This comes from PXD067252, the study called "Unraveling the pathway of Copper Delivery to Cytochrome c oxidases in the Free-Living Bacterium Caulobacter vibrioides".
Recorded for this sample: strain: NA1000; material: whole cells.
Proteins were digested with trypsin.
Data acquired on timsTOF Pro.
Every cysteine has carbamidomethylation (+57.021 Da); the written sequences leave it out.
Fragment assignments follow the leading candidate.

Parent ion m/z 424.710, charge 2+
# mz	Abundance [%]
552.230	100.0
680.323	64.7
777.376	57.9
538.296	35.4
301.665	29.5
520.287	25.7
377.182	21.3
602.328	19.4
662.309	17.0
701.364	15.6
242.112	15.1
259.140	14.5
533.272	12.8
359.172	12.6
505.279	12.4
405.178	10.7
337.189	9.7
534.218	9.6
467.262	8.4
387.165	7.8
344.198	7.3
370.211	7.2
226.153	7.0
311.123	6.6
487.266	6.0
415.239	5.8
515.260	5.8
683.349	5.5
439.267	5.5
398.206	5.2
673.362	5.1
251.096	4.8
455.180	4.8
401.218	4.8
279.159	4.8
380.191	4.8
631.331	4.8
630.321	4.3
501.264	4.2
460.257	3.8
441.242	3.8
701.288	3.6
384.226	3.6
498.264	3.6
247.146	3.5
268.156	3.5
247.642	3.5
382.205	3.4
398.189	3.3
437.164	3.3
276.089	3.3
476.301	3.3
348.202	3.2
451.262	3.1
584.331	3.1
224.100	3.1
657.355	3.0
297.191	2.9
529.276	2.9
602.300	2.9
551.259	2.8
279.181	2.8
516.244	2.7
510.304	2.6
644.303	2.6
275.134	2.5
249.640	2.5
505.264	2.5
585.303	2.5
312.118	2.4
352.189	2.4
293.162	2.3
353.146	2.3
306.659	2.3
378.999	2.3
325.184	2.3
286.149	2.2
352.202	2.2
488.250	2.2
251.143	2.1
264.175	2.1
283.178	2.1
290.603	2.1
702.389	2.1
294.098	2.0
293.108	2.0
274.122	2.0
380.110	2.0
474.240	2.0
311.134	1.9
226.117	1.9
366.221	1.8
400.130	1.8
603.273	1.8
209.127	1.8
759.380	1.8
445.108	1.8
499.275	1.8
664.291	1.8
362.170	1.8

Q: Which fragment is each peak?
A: int. PK = 226.153, int. PGS = 242.112, b3-H2O = 279.181, int. KPG = 283.178, y2-H2O = 293.108, b3 = 297.191, y2 = 311.123, y7-H2O 2+ = 380.191, int. PGSY = 405.178, y4-H2O = 437.164, b5 = 451.262, y4 = 455.180, int. PKPGS = 467.262, a6 = 510.304, b6-H2O = 520.287, y5-H2O = 534.218, b6 = 538.296, y5 = 552.230, int. PKPGSY = 630.321, y6-H2O = 662.309, a7 = 673.362, y6 = 680.323, b7-H2O = 683.349, b7 = 701.364, y7 = 777.376

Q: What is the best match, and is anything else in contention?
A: APKPGSYE
Estimated confidence: confident

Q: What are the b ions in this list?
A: b3, b5, b6 and b7.

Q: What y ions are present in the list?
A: y2, y4, y5, y6 and y7.

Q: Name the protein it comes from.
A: NADH-quinone oxidoreductase chain E (nuoE, A0A0H3C808), residues 174 to 181.